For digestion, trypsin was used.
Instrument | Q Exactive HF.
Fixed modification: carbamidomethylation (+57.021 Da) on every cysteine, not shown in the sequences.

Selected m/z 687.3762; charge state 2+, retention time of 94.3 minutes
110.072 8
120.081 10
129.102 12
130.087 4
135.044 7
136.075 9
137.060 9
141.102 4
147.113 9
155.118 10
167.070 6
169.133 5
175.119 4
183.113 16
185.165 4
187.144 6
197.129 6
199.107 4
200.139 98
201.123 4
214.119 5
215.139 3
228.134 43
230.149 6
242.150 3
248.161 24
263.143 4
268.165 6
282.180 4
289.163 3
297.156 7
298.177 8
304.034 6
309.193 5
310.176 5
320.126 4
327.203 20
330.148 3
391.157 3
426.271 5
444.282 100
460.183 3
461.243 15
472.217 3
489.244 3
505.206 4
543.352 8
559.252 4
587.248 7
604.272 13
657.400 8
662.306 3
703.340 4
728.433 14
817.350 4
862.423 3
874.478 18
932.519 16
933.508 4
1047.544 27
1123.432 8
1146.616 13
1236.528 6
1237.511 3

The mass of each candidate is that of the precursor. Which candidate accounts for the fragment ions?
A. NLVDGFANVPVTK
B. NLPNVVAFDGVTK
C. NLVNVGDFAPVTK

A. Matched b and y ions per candidate: 10 for A, 4 for B and 8 for C.

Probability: 99%
Peak assignments: y1 at 147.113 | y2 at 248.161 | y4 at 444.282 | y5 at 543.352 | y7 at 728.433 | y9 at 932.519 | y10 at 1047.544 | y11 at 1146.616 | b2 at 228.134 | b3 at 327.203 | y1-H2O at 129.102 | y1-NH3 at 130.087 | y2-H2O at 230.149 | y4-H2O at 426.271 | b3-H2O at 309.193 | b3-NH3 at 310.176 | a2 at 200.139 | int(VP-CO) at 169.133 | int(VT-H2O) at 183.113 | int(VP) at 197.129 | int(VT) at 201.123 | int(NV) at 214.119 | int(PVT) at 298.177 | int(DGF) at 320.126 | imm(F) at 120.081